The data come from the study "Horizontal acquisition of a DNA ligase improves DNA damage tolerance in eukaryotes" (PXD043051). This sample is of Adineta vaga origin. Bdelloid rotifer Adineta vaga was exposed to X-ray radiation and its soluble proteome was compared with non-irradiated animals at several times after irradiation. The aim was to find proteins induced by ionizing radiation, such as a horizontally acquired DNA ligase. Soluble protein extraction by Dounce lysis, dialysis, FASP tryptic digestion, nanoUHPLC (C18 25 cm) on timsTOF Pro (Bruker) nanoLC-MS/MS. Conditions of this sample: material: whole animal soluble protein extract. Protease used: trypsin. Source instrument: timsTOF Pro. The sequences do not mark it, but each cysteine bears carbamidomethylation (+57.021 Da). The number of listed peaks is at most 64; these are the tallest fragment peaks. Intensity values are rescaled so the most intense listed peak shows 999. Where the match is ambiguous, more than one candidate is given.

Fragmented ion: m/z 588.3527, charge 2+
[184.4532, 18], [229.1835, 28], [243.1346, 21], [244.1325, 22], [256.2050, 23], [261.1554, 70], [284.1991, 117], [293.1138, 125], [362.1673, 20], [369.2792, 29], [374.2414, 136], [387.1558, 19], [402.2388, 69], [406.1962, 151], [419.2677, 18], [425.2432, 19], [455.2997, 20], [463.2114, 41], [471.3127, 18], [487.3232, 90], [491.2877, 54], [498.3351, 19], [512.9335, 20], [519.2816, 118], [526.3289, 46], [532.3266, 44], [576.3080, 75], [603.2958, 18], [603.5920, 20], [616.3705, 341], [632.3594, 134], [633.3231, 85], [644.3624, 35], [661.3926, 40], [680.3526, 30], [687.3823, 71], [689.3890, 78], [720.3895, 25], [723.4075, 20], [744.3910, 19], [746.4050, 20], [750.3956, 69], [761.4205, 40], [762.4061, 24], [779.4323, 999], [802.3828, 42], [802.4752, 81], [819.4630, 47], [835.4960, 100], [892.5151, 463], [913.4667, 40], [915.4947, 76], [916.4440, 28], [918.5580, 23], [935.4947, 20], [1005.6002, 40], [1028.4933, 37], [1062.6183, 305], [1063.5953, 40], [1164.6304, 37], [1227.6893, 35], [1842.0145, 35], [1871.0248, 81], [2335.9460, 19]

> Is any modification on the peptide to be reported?
Nope.

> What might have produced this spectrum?
LGLIYELINK
Conf.: 99%

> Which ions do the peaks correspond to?
y2 = 261.1554 | y3 = 374.2414 | y4 = 487.3232 | y5 = 616.3705 | y6 = 779.4323 | y7 = 892.5151 | y8 = 1005.6002 | y9 = 1062.6183 | b3 = 284.1991 | b6 = 689.3890 | b7 = 802.4752 | y2-NH3 = 244.1325 | y6-H2O = 761.4205 | y6-NH3 = 762.4061 | a3 = 256.2050 | a6 = 661.3926 | int. EL = 243.1346 | int. YE = 293.1138 | int. IYE = 406.1962 | int. LIYE = 519.2816

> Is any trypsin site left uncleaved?
None present.

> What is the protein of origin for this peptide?
TUG ubiquitin-like domain-containing protein (XAT740_LOCUS26946, A0A815B0J6, Adineta ricciae), residues 224 to 233; the same sequence is also encoded elsewhere (other genes: 7).

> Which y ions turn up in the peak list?
y2, y3, y4, y5, y6, y7, y8 and y9.